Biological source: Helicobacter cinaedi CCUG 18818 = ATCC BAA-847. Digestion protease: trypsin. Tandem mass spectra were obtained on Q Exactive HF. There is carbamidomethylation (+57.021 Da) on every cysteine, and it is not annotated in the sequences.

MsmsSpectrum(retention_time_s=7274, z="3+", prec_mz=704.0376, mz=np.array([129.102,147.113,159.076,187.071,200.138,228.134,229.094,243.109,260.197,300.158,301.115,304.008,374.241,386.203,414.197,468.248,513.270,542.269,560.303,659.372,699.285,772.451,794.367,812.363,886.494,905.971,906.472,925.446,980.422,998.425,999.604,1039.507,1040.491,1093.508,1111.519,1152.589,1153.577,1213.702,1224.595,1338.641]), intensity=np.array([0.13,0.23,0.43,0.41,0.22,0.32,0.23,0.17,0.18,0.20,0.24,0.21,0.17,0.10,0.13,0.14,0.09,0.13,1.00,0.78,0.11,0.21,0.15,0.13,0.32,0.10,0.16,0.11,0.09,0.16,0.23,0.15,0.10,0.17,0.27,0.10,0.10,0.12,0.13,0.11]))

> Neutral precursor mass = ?
With 1.00728 as the proton mass, (m/z − 1.00728) × 3 = 2109.091 Da.

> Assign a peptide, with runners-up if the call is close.
* DAINQMSHTLLNLVGENLK, probability 0.99

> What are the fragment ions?
129.102 y1-H2O+; 147.113 y1+; 159.076 a2+; 187.071 b2+; 200.138 internal IN-CO; 228.134 internal IN; 243.109 internal NQ; 260.197 y2+; 300.158 b3+; 301.115 internal GEN; 374.241 y3+; 386.203 a4+; 414.197 b4+; 560.303 y5+; 659.372 y6+; 772.451 y7+; 886.494 y8+; 905.971 y16++; 906.472 y16++ isotope; 980.422 b9-H2O+; 998.425 b9+; 1093.508 b10-H2O+; 1111.519 b10+; 1213.702 y11+; 1224.595 b11+; 1338.641 b12+

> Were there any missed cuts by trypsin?
No missed sites.

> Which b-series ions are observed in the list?
b2, b3, b4, b9, b10, b11 and b12.

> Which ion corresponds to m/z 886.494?
Peak at m/z 886.494, assigned y8+: the last 8 residues (NLVGENLK), charge 1+.